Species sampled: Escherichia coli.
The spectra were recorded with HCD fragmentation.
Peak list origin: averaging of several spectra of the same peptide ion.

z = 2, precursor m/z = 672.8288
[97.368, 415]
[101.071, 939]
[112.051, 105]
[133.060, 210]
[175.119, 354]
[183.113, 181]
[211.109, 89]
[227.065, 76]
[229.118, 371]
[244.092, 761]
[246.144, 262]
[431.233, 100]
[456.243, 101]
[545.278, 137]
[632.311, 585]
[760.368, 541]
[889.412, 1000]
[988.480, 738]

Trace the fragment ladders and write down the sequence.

The precursor appears at m/z 672.8288 with charge 2+; its neutral mass is 1343.643 Da.

The y-ion series, read from the C-terminus, with a start of 19.018 (water plus a proton):
y1 175.119: +156.101 = R
y3 431.233: +256.114 = maybe Q + Q
y4 545.278: +114.045 = N
y5 632.311: +87.033 = S
y6 760.368: +128.057 = Q
y7 889.412: +129.044 = E
y8 988.480: +99.068 = V
Step from the final y ion to the whole peptide (MH+): 356.17 = residues left unassigned

b ions: N-terminus first, starting mass one proton (1.007):
b2 229.118: +228.111 = perhaps D + L/I, or E + V, or M + P (order unknown)
b4 456.243: +227.125 = perhaps A + R, or L/I + N, or Q + V (order unknown)

The complement of y 988.480 lies 128.06 from b 229.118: Q

What the steps support is <228.111>QVEQSN<256.114>R; they leave the rest open.

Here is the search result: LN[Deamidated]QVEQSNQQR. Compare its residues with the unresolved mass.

228.111 = LN[Deamidated] (calculated 228.111)
256.114 = QQ (calculated 256.117)
The peptide's calculated mass is 1343.643 Da.

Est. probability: 0.99
Ions assigned: imm Q 101.071; y1+ 175.119; b2-H2O+ 211.109; b2+ 229.118; int. N[Deamidated]Q 244.092; y3+ 431.233; b4+ 456.243; y4+ 545.278; y5+ 632.311; y6+ 760.368; y7+ 889.412; y8+ 988.480